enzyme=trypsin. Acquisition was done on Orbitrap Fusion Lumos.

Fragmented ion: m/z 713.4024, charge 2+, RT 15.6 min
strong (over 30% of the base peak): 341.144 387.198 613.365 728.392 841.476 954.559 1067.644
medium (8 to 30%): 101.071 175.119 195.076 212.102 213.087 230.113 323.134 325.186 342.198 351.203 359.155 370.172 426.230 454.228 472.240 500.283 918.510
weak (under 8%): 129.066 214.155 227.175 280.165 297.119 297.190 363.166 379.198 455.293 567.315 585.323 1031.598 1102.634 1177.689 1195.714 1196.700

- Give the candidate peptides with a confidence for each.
  ETQILLDLLPDR
Certainty: 99%

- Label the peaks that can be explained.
  954.559	y8
841.476	y7
728.392	y6
341.144	b3-H2O
613.365	y5
387.198	y3
1067.644	y9
359.155	b3
175.119	y1
101.071	Imm-Q
500.283	y4
454.228	b4-H2O
370.172	y3-NH3
212.102	int(TQ-H2O)
472.240	b4
230.113	int(TQ)
213.087	b2-H2O
567.315	b5-H2O
585.323	b5
1177.689	y10-H2O
227.175	int(IL)

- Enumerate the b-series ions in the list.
  b3, b4 and b5.

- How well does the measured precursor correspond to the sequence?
  Since the calculated m/z is 713.4010, the error works out to +1.9 ppm.